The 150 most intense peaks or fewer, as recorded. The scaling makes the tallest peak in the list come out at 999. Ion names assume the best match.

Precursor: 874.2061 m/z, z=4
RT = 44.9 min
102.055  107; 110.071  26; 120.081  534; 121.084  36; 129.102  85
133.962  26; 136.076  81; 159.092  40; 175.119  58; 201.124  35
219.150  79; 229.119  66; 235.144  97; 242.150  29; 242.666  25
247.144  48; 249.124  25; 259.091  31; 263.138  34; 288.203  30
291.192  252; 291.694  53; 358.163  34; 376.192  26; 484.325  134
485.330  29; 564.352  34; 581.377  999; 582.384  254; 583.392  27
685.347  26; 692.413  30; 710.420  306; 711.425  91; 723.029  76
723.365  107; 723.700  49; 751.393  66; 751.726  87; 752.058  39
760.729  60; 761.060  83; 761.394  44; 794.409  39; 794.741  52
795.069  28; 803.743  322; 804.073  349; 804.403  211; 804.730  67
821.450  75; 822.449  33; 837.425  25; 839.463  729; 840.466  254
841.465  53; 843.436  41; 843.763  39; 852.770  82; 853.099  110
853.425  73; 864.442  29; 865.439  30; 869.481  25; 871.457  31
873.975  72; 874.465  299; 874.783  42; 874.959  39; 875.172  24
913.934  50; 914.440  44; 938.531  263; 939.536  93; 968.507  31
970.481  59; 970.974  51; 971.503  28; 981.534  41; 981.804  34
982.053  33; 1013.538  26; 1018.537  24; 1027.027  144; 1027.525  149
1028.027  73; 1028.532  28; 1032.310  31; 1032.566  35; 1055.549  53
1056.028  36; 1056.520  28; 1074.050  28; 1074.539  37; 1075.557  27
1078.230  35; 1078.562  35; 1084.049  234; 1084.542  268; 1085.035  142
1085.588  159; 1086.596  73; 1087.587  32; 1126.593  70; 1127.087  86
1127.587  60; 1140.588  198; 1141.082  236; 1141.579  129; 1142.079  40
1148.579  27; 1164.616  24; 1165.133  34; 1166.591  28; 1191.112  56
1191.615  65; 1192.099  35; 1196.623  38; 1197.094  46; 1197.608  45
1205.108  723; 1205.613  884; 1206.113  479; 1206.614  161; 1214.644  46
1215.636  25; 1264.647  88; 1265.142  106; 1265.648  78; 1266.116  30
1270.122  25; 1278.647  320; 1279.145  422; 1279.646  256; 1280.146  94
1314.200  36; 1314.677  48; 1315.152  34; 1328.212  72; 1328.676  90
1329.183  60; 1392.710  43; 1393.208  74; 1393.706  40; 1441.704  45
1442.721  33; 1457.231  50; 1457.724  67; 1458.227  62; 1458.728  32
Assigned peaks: 175.119 (y_1) | 288.203 (y_2) | 484.325 (y_4) | 242.666 (y_4++) | 581.377 (y_5) | 291.192 (y_5++) | 710.420 (y_6) | 839.463 (y_7) | 938.531 (y_8) | 1085.588 (y_9) | 1214.644 (y_10) | 263.138 (b_2) | 864.442 (b_7) | 1441.704 (b_11) | 913.934 (b_14++) | 970.481 (b_15++) | 1027.027 (b_16++) | 1055.549 (b_17++) | 1084.049 (b_18++) | 723.029 (b_18+++) | 1140.588 (b_19++) | 760.729 (b_19+++) | 1205.108 (b_20++) | 803.743 (b_20+++) | 1278.647 (b_21++) | 852.770 (b_21+++) | 1392.710 (b_23++) | 1457.231 (b_24++) | 564.352 (y_5-NH3) | 692.413 (y_6-H2O) | 821.450 (y_7-H2O) | 1196.623 (y_10-H2O) | 1018.537 (y_18-NH3++) | 1075.557 (y_19-H2O++) | 1270.122 (b_21-NH3++) | 235.144 (a_2) | 201.124 (internal DL-CO) | 219.150 (internal FV-CO) | 229.119 (internal DL) | 247.144 (internal FV) | 259.091 (internal EE) | 358.163 (internal VEE) | 102.055 (Imm-E) | 120.081 (Imm-F) | 136.076 (Imm-Y) | 159.092 (Imm-W) | 121.084 (Imm-F isotope) | 291.694 (y_5++ isotope) | 485.330 (y_4 isotope) | 582.384 (y_5 isotope) | 583.392 (y_5 2nd isotope) | 711.425 (y_6 isotope) | 723.365 (b_18+++ isotope) | 723.700 (b_18+++ 2nd isotope) | 761.060 (b_19+++ isotope) | 761.394 (b_19+++ 2nd isotope) | 804.073 (b_20+++ isotope) | 804.403 (b_20+++ 2nd isotope) | 804.730 (b_20+++ 3rd isotope) | 822.449 (y_7-H2O isotope) | 840.466 (y_7 isotope) | 841.465 (y_7 2nd isotope) | 853.099 (b_21+++ isotope) | 865.439 (b_7 isotope) | 914.440 (b_14++ isotope) | 939.536 (y_8 isotope) | 970.974 (b_15++ isotope) | 1027.525 (b_16++ isotope) | 1028.027 (b_16++ 2nd isotope) | 1028.532 (b_16++ 3rd isotope) | 1084.542 (b_18++ isotope) | 1085.035 (b_18++ 2nd isotope) | 1086.596 (y_9 isotope) | 1141.082 (b_19++ isotope) | 1141.579 (b_19++ 2nd isotope) | 1142.079 (b_19++ 3rd isotope) | 1205.613 (b_20++ isotope) | 1206.113 (b_20++ 2nd isotope) | 1206.614 (b_20++ 3rd isotope) | 1279.145 (b_21++ isotope) | 1279.646 (b_21++ 2nd isotope) | 1280.146 (b_21++ 3rd isotope) | 1393.208 (b_23++ isotope) | 1393.706 (b_23++ 2nd isotope) | 1457.724 (b_24++ isotope) | 1458.227 (b_24++ 2nd isotope) | 1458.728 (b_24++ 3rd isotope)
Interpretation: YVADRMKWLYDNRDLIGGLEFVEEPPVLR
P(correct): 0.99
Share of listed intensity explained: 81%
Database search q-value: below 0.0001
Source protein: Tryptophanase (Amuc_1995, B2UP35)
Residues: 431-459
Taxon: Akkermansia muciniphila

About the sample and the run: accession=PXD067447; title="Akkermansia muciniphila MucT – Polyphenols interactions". organism=Akkermansia muciniphila ATCC BAA-835. Recorded for this sample: strain: MucT (ATCC BAA-835); material: cells; medium: basal medium; treatment: vehicle control; time: 21 h. The digestion used trypsin. Spectra were acquired by HCD fragmentation; the instrument was Orbitrap Exploris 480.